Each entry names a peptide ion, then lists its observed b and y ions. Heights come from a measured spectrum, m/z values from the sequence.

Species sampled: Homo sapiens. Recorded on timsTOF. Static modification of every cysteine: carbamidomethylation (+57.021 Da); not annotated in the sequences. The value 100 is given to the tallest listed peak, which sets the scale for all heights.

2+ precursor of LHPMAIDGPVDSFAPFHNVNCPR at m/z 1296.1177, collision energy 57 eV
x=663.36 y=100 b6+; x=759.36 y=57 y6+; x=778.39 y=95 b7+; x=1146.56 y=73 b11+; x=1445.67 y=19 y12+

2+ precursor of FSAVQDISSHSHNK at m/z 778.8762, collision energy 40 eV
x=306.14 y=32 b3+; x=405.21 y=100 b4+; x=648.30 y=96 b6+; x=709.34 y=75 y6+; x=796.37 y=13 y7+; x=909.45 y=79 y8+; x=1024.48 y=61 y9+; x=1152.54 y=80 y10+

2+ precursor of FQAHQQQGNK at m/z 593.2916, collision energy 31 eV
x=276.13 y=74 b2+; x=446.24 y=59 y4+; x=574.29 y=100 y5+; x=702.35 y=45 y6+; x=740.35 y=20 b6+; x=839.41 y=51 y7+; x=868.41 y=60 b7+; x=910.45 y=55 y8+; x=925.43 y=51 b8+